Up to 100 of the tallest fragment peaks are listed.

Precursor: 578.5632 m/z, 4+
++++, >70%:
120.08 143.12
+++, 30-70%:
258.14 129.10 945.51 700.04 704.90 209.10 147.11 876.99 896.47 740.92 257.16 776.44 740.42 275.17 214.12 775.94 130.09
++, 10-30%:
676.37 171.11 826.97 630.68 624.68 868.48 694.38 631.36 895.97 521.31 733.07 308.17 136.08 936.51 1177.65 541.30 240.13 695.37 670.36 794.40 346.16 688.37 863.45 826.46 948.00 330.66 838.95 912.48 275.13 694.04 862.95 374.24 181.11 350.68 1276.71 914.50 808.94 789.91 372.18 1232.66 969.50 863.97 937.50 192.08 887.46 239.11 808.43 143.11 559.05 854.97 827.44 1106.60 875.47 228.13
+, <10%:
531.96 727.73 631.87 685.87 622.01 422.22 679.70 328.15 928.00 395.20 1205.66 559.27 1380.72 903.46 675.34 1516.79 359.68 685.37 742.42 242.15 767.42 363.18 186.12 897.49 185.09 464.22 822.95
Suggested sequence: [Carbamyl]-AVAHHTTAAFIRVVGSEFVQK
Est. probability: 70%
Also possible: something unlisted [30%]
Observed mass: 2310.224 Da
Peak labels: y1+ (147.11), y2+ (275.17), y3+ (374.24), y4+ (521.31), y7+ (794.40), y12++ (704.90), y13++ (740.42), y14++ (775.94), y15++ (826.46), y16++ (876.99), y17++ (945.51), y17+++ (630.68), y18+++ (676.37), y19+++ (700.04), y20+++ (733.07), b2+ (214.12), b4+ (422.22), b5+ (559.27), b6++ (330.66), b17++ (895.97), b18++ (969.50), b19+++ (679.70), y1-H2O+ (129.10), y1-NH3+ (130.09), y2-NH3+ (258.14), y8-H2O+ (875.47), y14-NH3++ (767.42), y16-NH3++ (868.48), y17-H2O++ (936.51), b7-H2O++ (372.18), a2+ (186.12), a3+ (257.16), VA-CO internal (143.12), VA internal (171.11), AH-CO internal (181.11), AH internal (209.10), VQ internal (228.13), HT internal (239.11), HH internal (275.13), VAH internal (308.17), AHH internal (346.16), imm F (120.08), y13++ isotope (740.92), y14++ isotope (776.44), y15++ isotope (826.97), b17++ isotope (896.47)

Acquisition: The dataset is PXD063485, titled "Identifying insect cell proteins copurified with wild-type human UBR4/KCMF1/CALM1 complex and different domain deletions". Material from Trichoplusia ni was analysed. Experimental condition: strain: High Five cells; material: purified recombinant human UBR4/KCMF1/CALM1 complex with copurified insect proteins; extract: HisTrap affinity and size-exclusion purification. The enzyme used for digestion was trypsin. For these measurements the instrument was Orbitrap Exploris 480 and fragmentation was done by HCD.